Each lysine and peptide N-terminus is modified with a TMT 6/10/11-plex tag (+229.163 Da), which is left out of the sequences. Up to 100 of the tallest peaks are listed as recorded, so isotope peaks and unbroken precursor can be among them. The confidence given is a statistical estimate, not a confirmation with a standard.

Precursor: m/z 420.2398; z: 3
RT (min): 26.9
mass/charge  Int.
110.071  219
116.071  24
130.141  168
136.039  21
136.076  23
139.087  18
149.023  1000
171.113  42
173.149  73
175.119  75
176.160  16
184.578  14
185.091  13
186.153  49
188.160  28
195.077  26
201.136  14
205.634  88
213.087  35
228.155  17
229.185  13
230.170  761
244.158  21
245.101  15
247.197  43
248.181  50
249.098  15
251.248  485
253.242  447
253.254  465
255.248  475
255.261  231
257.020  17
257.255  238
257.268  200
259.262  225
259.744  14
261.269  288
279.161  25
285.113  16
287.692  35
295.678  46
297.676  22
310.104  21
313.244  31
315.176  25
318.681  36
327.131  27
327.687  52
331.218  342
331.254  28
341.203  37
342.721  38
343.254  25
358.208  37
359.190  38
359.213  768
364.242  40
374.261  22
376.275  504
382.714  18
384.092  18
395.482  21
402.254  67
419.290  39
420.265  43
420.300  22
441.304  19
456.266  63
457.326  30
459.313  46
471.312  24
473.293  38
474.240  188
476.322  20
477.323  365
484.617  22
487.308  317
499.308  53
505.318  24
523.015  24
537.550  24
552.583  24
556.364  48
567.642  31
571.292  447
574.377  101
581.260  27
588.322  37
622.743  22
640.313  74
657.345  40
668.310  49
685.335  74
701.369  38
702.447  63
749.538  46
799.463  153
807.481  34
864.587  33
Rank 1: EPDNPTK
Match confidence: 0.98
Mods: only the fixed ones
Molecular formula: C49[13C]8H93N11[15N]2O18
Error: +0.4 ppm
Share of listed intensity explained: 35%
Bond coverage: 6 of 6
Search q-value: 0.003
Source protein: 60S ribosomal protein L17B (KIW84_071968, A0A9D4ZWK1)
Location: 49-55
Explained peaks:
  359.213 b1
  230.170 intact tag
  376.275 y1
  571.292 b3
  477.323 y2
  331.218 a1
  130.141 tag reporter
  574.377 y3
  685.335 b4
  456.266 b2
  668.310 b4-NH3
  556.364 y3-H2O
  459.313 y2-H2O
  657.345 a4
  287.692 y3(2+)
  327.131 internal PDN

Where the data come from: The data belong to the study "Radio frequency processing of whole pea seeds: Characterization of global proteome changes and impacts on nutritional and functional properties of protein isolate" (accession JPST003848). Sample source (organism): Lathyrus oleraceus subsp. oleraceus. The sample: material: seed protein isolate. Proteolysis was carried out with trypsin. Mass spectrometer used: Q Exactive.